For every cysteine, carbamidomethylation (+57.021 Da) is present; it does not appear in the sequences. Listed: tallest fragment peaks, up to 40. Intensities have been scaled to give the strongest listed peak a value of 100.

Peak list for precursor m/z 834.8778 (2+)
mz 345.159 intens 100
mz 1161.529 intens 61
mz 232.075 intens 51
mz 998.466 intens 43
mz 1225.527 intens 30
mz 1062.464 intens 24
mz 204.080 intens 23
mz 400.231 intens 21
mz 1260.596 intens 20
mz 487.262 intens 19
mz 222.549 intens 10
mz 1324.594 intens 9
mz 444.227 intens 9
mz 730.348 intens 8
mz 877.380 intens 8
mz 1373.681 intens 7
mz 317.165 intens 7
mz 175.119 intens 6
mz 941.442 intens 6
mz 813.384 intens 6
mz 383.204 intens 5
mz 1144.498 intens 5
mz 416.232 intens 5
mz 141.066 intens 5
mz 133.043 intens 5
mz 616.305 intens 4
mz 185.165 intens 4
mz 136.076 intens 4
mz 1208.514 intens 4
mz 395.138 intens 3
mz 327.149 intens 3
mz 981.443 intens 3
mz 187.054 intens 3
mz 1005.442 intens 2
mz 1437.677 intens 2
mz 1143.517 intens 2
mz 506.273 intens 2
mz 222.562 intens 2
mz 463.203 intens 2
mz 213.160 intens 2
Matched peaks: 345.159 b3 | 1161.529 y11-CH4SO | 232.075 b2 | 998.466 y10-CH4SO | 1225.527 y11 | 1062.464 y10 | 204.080 a2 | 400.231 y4 | 1260.596 y12-CH4SO | 487.262 y5 | 1324.594 y12 | 444.227 b4 | 730.348 y7 | 877.380 y8 | 1373.681 y13-CH4SO | 317.165 a3 | 175.119 y1 | 941.442 y9-CH4SO | 813.384 y8-CH4SO | 383.204 y4-NH3 | 416.232 a4 | 133.043 a1 | 616.305 y6 | 185.165 int(LV-CO) | 136.076 Imm-Y | 327.149 b3-H2O | 1005.442 y9 | 1437.677 y13 | 213.160 int(LV)
Proposed peptide: CALVYGQM(+15.99)NESPGAR
Reliability: 0.99
Mods: oxidation on M8
Molecular formula: C68H109N21O24S2
Monoisotopic mass: 1667.7396 Da
Precursor mass error: +0.9 ppm
Bonds covered: 11 of 14
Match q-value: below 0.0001
Protein match: ATP synthase subunit beta (KK1_007796, A0A151U754)
Location: 293-307
Residues the ladder does not order: C1-A2, P12-A14

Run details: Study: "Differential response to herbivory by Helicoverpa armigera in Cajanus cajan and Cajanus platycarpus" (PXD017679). Derived from Cajanus cajan. Experimental condition: material: leaf. The digesting enzyme was trypsin. Mass spectrometer used: Q Exactive HF.